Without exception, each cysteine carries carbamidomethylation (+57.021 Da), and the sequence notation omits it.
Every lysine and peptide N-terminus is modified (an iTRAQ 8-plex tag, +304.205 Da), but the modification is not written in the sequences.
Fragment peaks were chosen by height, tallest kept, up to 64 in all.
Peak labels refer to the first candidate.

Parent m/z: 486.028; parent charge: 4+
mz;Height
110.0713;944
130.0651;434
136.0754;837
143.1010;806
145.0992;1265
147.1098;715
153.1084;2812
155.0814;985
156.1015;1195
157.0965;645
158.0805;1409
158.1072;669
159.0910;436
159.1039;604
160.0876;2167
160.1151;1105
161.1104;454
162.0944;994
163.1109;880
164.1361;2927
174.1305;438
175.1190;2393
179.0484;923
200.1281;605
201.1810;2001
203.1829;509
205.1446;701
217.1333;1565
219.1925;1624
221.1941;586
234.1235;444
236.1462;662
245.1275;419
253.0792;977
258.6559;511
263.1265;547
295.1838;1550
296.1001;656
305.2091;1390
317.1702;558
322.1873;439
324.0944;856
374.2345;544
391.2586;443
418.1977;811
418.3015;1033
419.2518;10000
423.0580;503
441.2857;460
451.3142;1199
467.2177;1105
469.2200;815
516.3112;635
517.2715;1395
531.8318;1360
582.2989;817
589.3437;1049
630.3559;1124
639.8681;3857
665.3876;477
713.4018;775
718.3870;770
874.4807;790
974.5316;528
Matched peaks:
  175.12 y1
  517.27 y4
  630.36 y5
  531.83 y6++
  589.34 y7++
  639.87 y8++
  713.40 y9++
  419.25 b1
  516.31 b2
  391.26 a1
  305.21 cleaved tag
Call: NPFTDKLVNER
Estimated confidence: very strong, 99%
Elemental formula: C72[13C]14H141N23[15N]2O25 | Theoretical neutral mass: 1940.0941 Da | Share of listed intensity explained: 33% | Cleavages seen: 8 of 10 | Measured neutral mass: 1940.083 Da | Order not fixed by the main ion series: V8-E10

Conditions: Source species: Penaeus vannamei. The digestion used trypsin. Measurements were performed with Q Exactive HF as the instrument.